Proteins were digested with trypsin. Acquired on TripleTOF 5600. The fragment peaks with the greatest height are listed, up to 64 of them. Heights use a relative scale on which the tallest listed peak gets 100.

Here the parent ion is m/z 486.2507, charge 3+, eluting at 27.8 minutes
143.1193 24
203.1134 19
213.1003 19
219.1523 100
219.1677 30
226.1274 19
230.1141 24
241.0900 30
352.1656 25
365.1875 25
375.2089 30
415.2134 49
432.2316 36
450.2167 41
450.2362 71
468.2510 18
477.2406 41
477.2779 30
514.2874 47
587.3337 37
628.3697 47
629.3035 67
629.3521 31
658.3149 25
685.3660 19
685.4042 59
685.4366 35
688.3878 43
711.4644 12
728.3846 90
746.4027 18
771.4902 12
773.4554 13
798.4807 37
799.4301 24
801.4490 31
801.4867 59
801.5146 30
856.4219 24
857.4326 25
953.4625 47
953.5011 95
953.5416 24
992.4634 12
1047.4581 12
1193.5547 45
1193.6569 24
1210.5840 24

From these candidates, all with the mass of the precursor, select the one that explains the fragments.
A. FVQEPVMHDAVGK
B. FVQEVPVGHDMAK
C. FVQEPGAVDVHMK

The peptide is FVQEPGAVDVHMK (C).

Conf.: firm
Identified fragments: 415.21 (y3), 514.29 (y4), 629.30 (y5), 728.38 (y6), 799.43 (y7), 856.42 (y8), 953.50 (y9), 477.24 (y9²⁺), 1210.58 (y11), 375.21 (b3), 658.31 (b6), 468.25 (y9-H2O²⁺), 1193.55 (y11-NH3), 219.15 (a2), 352.17 (int. DVH), 857.43 (y8 13C)